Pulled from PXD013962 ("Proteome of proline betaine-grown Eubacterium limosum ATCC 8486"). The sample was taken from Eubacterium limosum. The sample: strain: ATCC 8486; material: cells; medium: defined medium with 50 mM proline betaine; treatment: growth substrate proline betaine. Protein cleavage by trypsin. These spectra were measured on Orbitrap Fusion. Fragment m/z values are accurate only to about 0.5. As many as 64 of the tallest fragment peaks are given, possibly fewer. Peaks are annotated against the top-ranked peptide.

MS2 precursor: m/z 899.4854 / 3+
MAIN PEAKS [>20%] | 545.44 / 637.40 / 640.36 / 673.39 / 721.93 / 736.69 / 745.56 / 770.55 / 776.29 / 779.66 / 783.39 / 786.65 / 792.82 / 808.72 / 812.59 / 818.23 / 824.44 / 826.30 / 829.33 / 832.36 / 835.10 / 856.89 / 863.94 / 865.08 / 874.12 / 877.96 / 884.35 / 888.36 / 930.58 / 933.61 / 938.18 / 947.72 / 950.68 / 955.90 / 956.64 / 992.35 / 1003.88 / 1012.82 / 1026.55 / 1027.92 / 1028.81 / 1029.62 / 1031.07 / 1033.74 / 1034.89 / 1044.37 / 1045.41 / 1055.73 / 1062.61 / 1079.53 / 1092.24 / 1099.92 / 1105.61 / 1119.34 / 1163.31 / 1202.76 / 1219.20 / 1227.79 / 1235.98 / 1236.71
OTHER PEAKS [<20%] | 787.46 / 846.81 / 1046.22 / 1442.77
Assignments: 545.44 -> y5, 673.39 -> y6, 786.65 -> y7, 787.46 -> y7 13C, 826.30 -> b15-H2O^2, 835.10 -> b15^2, 874.12 -> y15^2, 930.58 -> y16^2, 950.68 -> b9, 955.90 -> b17^2, 1012.82 -> b18^2, 1079.53 -> b10, 1219.20 -> b22^2, 1235.98 -> y22^2
Best hit: LIPVLAETLEEC(cam)SNVEIIQGDILK
Est. probability: 90%
Close rivals: none found
Mods: carbamidomethylation on C12 | Share of listed intensity explained: 32% | Protein match: Ribosomal RNA small subunit methyltransferase A (rsmA, A0AAC9W2G6) | Location: 81-104 | Precursor neutral mass: 2695.434 Da